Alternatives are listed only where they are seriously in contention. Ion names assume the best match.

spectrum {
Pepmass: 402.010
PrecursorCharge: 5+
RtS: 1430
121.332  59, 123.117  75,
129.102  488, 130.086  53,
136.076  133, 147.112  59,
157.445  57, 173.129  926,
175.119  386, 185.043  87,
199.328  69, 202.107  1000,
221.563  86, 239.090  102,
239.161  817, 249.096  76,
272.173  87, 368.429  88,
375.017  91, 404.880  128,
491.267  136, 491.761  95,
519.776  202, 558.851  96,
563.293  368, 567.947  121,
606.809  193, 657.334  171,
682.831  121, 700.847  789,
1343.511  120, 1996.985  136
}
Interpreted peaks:
136.08 → immonium Y
173.13 → a2
175.12 → y1
272.17 → y2
404.88 → y11^3+
491.27 → y8^2+
519.78 → y9^2+
563.29 → y10^2+
606.81 → y11^2+
657.33 → y12^2+
700.85 → y13^2+
Match: SLNYKSTSSGHREISSPR, 90%
Monoisotopic mass: 2004.9977 Da; Matched intensity: 47%; Bond coverage: 8 of 17; From protein: Zinc finger CCCH-type antiviral protein 1 (ZC3HAV1, Q7Z2W4); Precursor neutral mass: 2005.014 Da

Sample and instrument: The biological material was derived from Homo sapiens. Cleavage enzyme: trypsin. The fragmentation method was HCD.